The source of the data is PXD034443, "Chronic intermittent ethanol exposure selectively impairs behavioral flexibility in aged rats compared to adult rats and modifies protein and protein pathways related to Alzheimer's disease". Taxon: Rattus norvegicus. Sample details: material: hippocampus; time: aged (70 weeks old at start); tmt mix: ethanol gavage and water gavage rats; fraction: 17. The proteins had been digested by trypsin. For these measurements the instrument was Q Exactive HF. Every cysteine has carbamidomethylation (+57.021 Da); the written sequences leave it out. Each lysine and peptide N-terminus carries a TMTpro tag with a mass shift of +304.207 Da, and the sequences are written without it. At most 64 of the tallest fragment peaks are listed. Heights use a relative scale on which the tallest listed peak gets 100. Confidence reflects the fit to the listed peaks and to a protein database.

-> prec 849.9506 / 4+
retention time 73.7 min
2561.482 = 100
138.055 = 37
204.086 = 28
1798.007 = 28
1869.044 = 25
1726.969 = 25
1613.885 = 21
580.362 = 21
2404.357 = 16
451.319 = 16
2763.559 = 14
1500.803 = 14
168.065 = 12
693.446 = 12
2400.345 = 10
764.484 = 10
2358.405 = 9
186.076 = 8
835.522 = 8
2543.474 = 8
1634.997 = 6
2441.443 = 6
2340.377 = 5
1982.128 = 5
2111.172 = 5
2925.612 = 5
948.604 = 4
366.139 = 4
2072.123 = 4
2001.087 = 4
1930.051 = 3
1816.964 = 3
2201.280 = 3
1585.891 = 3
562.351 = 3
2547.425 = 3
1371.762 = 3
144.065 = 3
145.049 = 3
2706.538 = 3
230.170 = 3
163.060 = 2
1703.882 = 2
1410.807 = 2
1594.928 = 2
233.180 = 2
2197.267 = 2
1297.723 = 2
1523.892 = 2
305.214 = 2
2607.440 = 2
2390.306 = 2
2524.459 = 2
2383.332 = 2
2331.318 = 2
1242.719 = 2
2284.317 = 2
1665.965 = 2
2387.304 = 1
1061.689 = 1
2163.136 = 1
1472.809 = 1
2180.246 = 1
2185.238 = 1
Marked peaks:
y1 +K	451.319
y2 +E	580.362
y3 +L	693.446
y4 +A	764.484
y5 +A	835.522
y6 +L	948.604
y7 +I	1061.689
b6	1297.723
b7 +I	1410.807
b8 +L	1523.892
b9 +A	1594.928
b10 +A	1665.965
y2-H2O	562.351
HexNAc fragment oxonium	138.055
HexNAc fragment oxonium	144.065
HexNAc-2H2O oxonium	168.065
HexNAc-H2O oxonium	186.076
HexNAc oxonium	204.086
HexHexNAc oxonium	366.139
Y0	2358.405
Y1	2561.482
whole tag	305.214
First choice: NSTKEEILAALEK carrying about 1038 Da of N-glycan of unsettled composition, probability 90%